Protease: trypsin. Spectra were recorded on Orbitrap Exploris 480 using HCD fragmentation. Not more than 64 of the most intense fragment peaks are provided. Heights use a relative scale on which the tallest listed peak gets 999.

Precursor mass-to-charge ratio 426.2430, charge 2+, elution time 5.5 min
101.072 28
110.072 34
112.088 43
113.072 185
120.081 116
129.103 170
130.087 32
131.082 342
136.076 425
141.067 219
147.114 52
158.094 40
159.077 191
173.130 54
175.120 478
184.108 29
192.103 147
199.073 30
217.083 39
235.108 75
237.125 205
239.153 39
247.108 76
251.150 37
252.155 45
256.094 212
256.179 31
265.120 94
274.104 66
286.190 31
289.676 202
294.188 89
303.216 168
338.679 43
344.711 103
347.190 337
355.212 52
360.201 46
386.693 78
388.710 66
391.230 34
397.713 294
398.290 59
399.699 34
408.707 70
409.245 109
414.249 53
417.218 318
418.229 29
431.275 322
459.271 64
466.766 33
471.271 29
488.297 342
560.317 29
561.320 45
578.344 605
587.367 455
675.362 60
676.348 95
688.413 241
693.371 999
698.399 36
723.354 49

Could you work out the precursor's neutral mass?
850.471 Da; that is (m/z − 1.00728) times 2.

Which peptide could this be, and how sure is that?
YTVGQRK [99%]

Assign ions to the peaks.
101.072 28 immonium Q
110.072 34 unknown
112.088 43 immonium R-NH3
113.072 185 unknown
120.081 116 unknown
129.103 170 y1-H2O
130.087 32 y1-NH3
131.082 342 unknown
136.076 425 immonium Y
141.067 219 unknown
147.114 52 y1
158.094 40 unknown
159.077 191 unknown
173.130 54 unknown
175.120 478 unknown
184.108 29 unknown
192.103 147 unknown
199.073 30 unknown
217.083 39 unknown
235.108 75 unknown
237.125 205 a2
239.153 39 unknown
247.108 76 b2-H2O
251.150 37 unknown
252.155 45 unknown
256.094 212 unknown
256.179 31 unknown
265.120 94 b2
274.104 66 unknown
286.190 31 y2-NH3
289.676 202 unknown
294.188 89 y5++
303.216 168 y2
338.679 43 unknown
344.711 103 y6++
347.190 337 unknown
355.212 52 unknown
360.201 46 unknown
386.693 78 unknown
388.710 66 unknown
391.230 34 unknown
397.713 294 unknown
398.290 59 unknown
399.699 34 unknown
408.707 70 unknown
409.245 109 unknown
414.249 53 y3-NH3
417.218 318 unknown
418.229 29 unknown
431.275 322 y3
459.271 64 unknown
466.766 33 unknown
471.271 29 y4-NH3
488.297 342 y4
560.317 29 unknown
561.320 45 unknown
578.344 605 unknown
587.367 455 y5
675.362 60 unknown
676.348 95 unknown
688.413 241 y6
693.371 999 unknown
698.399 36 unknown
723.354 49 unknown

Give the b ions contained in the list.
b2.

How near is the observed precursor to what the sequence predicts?
Calculated m/z 426.2403 implies an error of +6.3 ppm.

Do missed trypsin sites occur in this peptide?
The chain stayed uncut after R6, which makes 1.